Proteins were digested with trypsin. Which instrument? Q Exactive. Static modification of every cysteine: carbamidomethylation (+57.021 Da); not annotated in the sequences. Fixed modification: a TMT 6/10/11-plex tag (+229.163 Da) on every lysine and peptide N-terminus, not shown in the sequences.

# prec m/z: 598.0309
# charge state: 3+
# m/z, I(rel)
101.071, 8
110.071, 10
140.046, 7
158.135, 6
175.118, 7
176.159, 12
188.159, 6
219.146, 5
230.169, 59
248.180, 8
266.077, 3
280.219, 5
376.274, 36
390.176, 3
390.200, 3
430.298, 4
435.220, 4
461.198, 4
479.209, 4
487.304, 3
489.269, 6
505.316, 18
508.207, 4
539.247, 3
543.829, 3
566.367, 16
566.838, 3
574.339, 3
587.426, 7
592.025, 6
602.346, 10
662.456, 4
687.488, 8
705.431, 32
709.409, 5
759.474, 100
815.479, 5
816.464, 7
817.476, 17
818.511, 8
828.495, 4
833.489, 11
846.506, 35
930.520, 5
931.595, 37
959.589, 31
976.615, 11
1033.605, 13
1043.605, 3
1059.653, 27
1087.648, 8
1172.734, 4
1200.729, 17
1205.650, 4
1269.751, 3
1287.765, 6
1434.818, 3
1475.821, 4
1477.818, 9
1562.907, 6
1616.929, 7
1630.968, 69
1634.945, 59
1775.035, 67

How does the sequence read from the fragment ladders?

Precursor m/z 598.0309, charge 3+, neutral mass 1791.071 Da.

y ions read from the C-terminal end; the starting point is water plus a proton (19.018):
y1 376.274: +357.256 = K(+229.16)
y2 505.316: +129.042 = E
y4 705.431: +200.115 = a gap that fits L/I + S, or T + V (order open)
y5 833.489: +128.058 = Q
y7 1033.605: +200.116 = a gap that fits L/I + S, or T + V (order open)
y9 1205.650: +172.045 = a gap that fits D + G (order open)
From the last y ion to the whole peptide (MH+): 586.43 = K(+229.16) with the terminal +229.16

Starting from a proton (1.007), the b series reads from the N-terminus:
b1 587.426: +586.419 = K(+229.16) with the terminal +229.16
b3 759.474: +172.048 = a gap that fits D + G (order open)
b4 846.506: +87.032 = S
b5 959.589: +113.083 = L/I
b6 1087.648: +128.059 = Q
b7 1200.729: +113.081 = L/I
b8 1287.765: +87.036 = S
From the last b ion up to MH+ less water: 486.30 = a gap that fits E + K(+229.16) (order open)

Together the steps give K[gap 172.048]SLQLSEK, with each open stretch written as its mass. L is written for L/I.

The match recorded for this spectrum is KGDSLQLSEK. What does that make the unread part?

GD accounts for the 172.048 gap (calc. 172.048).
Calculated mass 1791.071 Da; observed 1791.071 Da.

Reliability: 99%
Interpreted peaks:
ion	m/z
Imm-Q	101.07
whole tag	230.17
y1	376.27
y2-H2O	487.30
y2	505.32
y3-H2O	574.34
b1	587.43
precursor-H2O+++	592.03
y4	705.43
b3	759.47
y5-H2O	815.48
y5-NH3	816.46
a4	818.51
b4-H2O	828.50
y5	833.49
b4	846.51
a5	931.60
b5	959.59
y7	1033.61
a6	1059.65
b6	1087.65
a7	1172.73
b7	1200.73
y9	1205.65
b8-H2O	1269.75
b8	1287.77